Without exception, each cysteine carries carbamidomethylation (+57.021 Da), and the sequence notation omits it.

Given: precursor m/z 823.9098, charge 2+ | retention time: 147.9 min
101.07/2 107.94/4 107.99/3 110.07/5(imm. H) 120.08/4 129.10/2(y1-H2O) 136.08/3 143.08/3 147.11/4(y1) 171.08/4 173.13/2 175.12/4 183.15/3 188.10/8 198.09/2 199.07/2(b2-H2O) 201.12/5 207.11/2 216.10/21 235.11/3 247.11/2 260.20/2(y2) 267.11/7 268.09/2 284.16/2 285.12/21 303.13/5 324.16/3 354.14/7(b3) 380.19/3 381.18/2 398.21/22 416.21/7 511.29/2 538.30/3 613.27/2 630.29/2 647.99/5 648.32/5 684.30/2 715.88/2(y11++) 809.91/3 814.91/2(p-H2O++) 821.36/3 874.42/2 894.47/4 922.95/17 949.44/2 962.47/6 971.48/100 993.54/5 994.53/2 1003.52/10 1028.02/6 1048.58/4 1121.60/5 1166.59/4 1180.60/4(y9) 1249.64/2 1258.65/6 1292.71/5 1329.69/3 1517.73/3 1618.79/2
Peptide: TDHLSW[Trp->Kynurenin]EWNLTIK (prob. 0.20); alternatively TDHLSWEW[Trp->Kynurenin]NLTIK (prob. 0.20)
The site of the modification is ambiguous.

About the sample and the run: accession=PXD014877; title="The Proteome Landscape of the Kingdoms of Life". Conditions of this sample: organism: Gallus gallus; fraction: high-pH fraction 7. Digestion of the proteins employed trypsin. Acquisition: HCD on Q Exactive.